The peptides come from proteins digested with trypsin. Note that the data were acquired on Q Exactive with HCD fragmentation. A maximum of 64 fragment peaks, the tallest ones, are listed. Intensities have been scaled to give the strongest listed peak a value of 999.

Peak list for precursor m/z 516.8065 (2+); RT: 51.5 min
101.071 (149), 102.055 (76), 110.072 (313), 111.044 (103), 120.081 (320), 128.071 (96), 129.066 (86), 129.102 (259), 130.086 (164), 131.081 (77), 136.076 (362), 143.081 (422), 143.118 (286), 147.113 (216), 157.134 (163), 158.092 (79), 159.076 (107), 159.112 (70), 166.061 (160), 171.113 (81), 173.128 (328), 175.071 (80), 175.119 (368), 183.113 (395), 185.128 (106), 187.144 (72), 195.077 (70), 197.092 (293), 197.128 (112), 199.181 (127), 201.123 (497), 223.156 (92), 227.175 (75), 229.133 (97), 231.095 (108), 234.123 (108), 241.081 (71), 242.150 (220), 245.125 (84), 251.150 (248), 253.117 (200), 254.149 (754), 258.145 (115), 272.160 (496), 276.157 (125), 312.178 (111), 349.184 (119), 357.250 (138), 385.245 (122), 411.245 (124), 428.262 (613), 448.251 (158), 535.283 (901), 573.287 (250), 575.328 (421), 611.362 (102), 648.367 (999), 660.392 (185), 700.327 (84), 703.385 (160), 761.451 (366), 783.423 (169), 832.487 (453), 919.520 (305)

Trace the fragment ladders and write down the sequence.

With a charge of 2+, the precursor at m/z 516.8065 amounts to 1031.598 Da as a neutral molecule.

y ladder, starting at 19.018 for water plus a proton, read from the C-terminus:
y1 175.119: +156.101 = R
y3 349.184: +174.065 = a gap that could be A + C, or S + S
y4 448.251: +99.067 = V
y5 535.283: +87.032 = S
y6 648.367: +113.084 = L/I
y7 761.451: +113.084 = L/I
y8 832.487: +71.036 = A
y9 919.520: +87.033 = S
Step from the last y ion to MH+: 113.09 = L/I

The b series goes from the N-terminus, and its starting value is a proton (1.007):
b2 201.123: +200.116 = a gap that could be L/I + S, or T + V
b3 272.160: +71.037 = A
b4 385.245: +113.085 = L/I

Partial sequence: LSALLSV[174.065 Da]R. Any L could be I.

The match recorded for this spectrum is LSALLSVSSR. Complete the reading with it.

- SS: calculated 174.064, observed 174.065
Total: 1031.598 Da calculated, 1031.598 Da from the precursor.

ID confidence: 99%
Ion assignments:
int SA-CO	131.081
int AL-CO	157.134
y1-NH3	158.092
int SA	159.076
a2	173.128
int SS	175.071
y1	175.119
b2-H2O	183.113
int AL	185.128
int LL-CO	199.181
b2	201.123
int LL	227.175
y2-NH3	245.125
b3-H2O	254.149
b3	272.160
y3	349.184
a4	357.250
b4	385.245
y4	448.251
y5	535.283
y6	648.367
y7	761.451
y8	832.487
y9	919.520